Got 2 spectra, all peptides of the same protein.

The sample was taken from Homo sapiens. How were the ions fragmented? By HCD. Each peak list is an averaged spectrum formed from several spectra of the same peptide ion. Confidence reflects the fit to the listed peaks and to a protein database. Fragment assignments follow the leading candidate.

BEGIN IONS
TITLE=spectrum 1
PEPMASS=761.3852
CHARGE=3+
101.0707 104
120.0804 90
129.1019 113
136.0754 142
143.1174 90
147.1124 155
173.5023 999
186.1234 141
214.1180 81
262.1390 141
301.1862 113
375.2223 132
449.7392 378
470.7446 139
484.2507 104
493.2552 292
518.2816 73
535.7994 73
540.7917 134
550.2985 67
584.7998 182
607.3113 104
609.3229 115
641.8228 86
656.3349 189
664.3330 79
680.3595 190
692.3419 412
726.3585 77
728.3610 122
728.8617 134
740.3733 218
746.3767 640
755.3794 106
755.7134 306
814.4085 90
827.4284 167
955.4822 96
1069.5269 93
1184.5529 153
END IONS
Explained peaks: 101.0707: a1, 120.0804: immonium F, 129.1019: y1-H2O, 147.1124: y1, 262.1390: y2, 375.2223: y3, 607.3113: b10++, 609.3229: y5, 664.3330: b11++, 680.3595: y6, 728.3610: b12++, 728.8617: b12++ 13C, 755.3794: parent-H2O+++, 755.7134: parent-NH3+++, 827.4284: y7, 955.4822: y8, 1069.5269: y9
Sequence: QETQEIRTLNNQFASFIDK
Reliability: 99%

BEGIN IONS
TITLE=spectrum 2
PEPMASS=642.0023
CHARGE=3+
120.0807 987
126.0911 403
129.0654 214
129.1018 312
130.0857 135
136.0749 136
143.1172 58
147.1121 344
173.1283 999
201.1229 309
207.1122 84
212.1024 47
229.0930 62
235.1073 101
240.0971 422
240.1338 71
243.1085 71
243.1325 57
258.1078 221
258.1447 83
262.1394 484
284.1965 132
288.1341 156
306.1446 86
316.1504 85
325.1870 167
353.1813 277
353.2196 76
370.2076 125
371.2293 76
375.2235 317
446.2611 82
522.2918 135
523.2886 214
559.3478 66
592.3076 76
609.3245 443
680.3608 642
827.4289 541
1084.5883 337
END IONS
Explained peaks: 120.0807: immonium F, 129.1018: y1-H2O, 130.0857: y1-NH3, 147.1121: y1, 207.1122: int. SF-CO, 229.0930: int. NN, 235.1073: int. SF, 240.0971: b2-H2O, 243.1085: int. NQ, 243.1325: int. EI, 258.1078: b2, 262.1394: y2, 288.1341: int. FAS-H2O, 306.1446: int. FAS, 353.1813: b3-H2O, 375.2235: y3, 522.2918: y4, 609.3245: y5, 680.3608: y6, 827.4289: y7
Sequence: QEIRTLNNQFASFIDK
Reliability: 99%

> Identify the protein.
Keratin, type II cytoskeletal 78 (KRT78, Q8N1N4).

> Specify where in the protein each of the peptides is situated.
QETQEIRTLNNQFASFIDK (110-128), QEIRTLNNQFASFIDK (113-128).

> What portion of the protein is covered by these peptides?
Coverage: 19 of 520 residues, 4%.